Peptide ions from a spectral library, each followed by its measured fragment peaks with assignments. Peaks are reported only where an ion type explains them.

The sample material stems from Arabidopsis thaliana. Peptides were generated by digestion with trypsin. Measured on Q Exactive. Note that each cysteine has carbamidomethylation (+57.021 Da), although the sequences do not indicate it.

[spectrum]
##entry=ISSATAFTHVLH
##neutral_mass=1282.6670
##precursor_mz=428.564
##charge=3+
mz,Abund,assignment
368.223,44,y3
463.253,54,y8^2
485.252,51,int(FTHV)
505.283,39,y4
606.335,69,y5
753.406,100,y6
824.445,71,y7
925.484,74,y8
Assignment confidence: near certain, 99%

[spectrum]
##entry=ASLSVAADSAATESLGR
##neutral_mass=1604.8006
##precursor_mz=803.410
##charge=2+
mz,Abund,assignment
359.195,6,b4
432.257,4,y4
440.248,4,b5-H2O
511.286,3,b6-H2O
662.349,7,y6
733.386,10,y7
891.452,27,y9
1006.482,37,y10
1077.519,58,y11
1148.556,100,y12
1247.627,18,y13
1334.660,22,y14
Assignment confidence: near certain, 99%